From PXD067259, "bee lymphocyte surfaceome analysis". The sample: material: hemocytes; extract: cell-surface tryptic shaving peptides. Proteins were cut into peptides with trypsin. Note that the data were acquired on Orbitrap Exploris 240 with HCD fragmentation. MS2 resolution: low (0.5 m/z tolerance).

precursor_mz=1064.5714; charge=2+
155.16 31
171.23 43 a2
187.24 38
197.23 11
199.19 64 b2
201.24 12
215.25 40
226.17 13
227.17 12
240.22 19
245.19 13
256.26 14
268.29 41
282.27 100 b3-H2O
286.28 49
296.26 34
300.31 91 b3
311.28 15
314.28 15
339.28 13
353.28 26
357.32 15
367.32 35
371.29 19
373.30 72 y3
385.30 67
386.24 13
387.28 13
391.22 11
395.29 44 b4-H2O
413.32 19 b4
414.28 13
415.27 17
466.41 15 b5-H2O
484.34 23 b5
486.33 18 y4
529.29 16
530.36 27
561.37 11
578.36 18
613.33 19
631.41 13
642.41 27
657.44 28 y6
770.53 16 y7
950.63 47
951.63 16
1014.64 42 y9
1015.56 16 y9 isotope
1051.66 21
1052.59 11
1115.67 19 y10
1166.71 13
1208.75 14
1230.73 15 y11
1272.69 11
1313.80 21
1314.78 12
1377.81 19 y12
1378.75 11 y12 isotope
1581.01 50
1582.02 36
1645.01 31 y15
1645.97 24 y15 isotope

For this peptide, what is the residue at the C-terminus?
Lysine, i.e. K.

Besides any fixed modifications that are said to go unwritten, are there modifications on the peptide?
The answer is yes: oxidation on M13.

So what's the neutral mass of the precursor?
Multiplying (m/z − 1.00728) by 2 gives a neutral mass of 2127.128 Da.

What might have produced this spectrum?
VVTIAPGIFDTPM(+15.99)LGNLPEK
Probability: 99%

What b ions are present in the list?
b2, b3, b4 and b5.